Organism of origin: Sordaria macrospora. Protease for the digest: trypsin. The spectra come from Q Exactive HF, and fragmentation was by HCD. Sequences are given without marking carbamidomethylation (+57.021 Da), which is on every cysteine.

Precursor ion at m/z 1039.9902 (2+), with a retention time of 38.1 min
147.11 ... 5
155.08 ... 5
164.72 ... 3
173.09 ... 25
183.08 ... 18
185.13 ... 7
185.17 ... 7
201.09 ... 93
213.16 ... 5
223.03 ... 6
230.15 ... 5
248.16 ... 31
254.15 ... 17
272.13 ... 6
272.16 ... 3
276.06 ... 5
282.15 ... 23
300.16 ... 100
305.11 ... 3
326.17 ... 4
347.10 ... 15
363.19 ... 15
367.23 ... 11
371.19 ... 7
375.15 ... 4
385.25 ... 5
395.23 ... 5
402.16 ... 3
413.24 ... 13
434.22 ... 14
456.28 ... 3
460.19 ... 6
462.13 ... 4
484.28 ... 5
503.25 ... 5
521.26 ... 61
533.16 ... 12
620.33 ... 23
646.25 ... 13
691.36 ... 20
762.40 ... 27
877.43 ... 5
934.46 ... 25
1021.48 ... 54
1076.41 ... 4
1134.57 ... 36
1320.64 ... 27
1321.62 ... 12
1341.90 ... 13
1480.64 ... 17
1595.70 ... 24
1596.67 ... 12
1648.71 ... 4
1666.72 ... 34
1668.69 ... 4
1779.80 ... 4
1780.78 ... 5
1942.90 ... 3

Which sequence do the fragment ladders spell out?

With a charge of 2+, the precursor at m/z 1039.9902 amounts to 2077.966 Da as a neutral molecule.

y ions: C-terminus first, starting mass water plus a proton (19.018):
y1 147.11: +128.09 = K
y2 248.16: +101.05 = T
y3 363.19: +115.03 = D
y4 434.22: +71.03 = A
y5 521.26: +87.04 = S
y6 620.33: +99.07 = V
y7 691.36: +71.03 = A
y8 762.40: +71.04 = A
y9 877.43: +115.03 = D
y10 934.46: +57.03 = G
y11 1021.48: +87.02 = S
y12 1134.57: +113.09 = L/I
y? 1320.64: +186.07 = tentatively W, or A + D, or E + G, order unknown
y? 1595.70: +275.06 = tentatively C(+57.02) + D, order unknown
y? 1666.72: +71.02 = A
y? 1779.80: +113.08 = L/I
The last y ion falls 299.17 short of MH+, which corresponds to tentatively L/I + W, order unknown

Here is the b series, read from the N-terminus and starting from a proton (1.007):
b2 201.09: +200.08 = tentatively A + E, order unknown
b3 300.16: +99.07 = V
b4 413.24: +113.08 = L/I
b5 484.28: +71.04 = A

Reading, N- to C-terminus: [200.08]VLA[275.06][186.07]LSGDAAVSADTK (unresolved stretches are given as masses). Mass does not tell L from I, so L stands for either.

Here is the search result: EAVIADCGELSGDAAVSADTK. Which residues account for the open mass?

200.08 Da is EA, whose residues add up to 200.080.
275.06 Da is DC(cam), whose residues add up to 275.058.
186.07 Da is GE, whose residues add up to 186.064.
Whole peptide: calculated 2077.947 Da, measured 2077.966.

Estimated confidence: 99%
Fragment annotation:
m/z 147.11: y1
m/z 248.16: y2
m/z 363.19: y3
m/z 434.22: y4
m/z 521.26: y5
m/z 620.33: y6
m/z 691.36: y7
m/z 762.40: y8
m/z 877.43: y9
m/z 934.46: y10
m/z 1021.48: y11
m/z 1134.57: y12
m/z 1320.64: y14
m/z 1480.64: y15
m/z 1595.70: y16
m/z 1666.72: y17
m/z 1779.80: y18
m/z 201.09: b2
m/z 300.16: b3
m/z 413.24: b4
m/z 484.28: b5
m/z 230.15: y2-H2O
m/z 503.25: y5-H2O
m/z 1648.71: y17-H2O
m/z 183.08: b2-H2O
m/z 282.15: b3-H2O
m/z 395.23: b4-H2O
m/z 173.09: a2
m/z 272.16: a3
m/z 385.25: a4
m/z 456.28: a5
m/z 185.13: IA internal
m/z 185.17: VI-CO internal
m/z 213.16: VI internal
m/z 276.06: DC internal
m/z 347.10: ADC internal
m/z 375.15: SADT internal
m/z 460.19: IADC internal
m/z 462.13: DCGE internal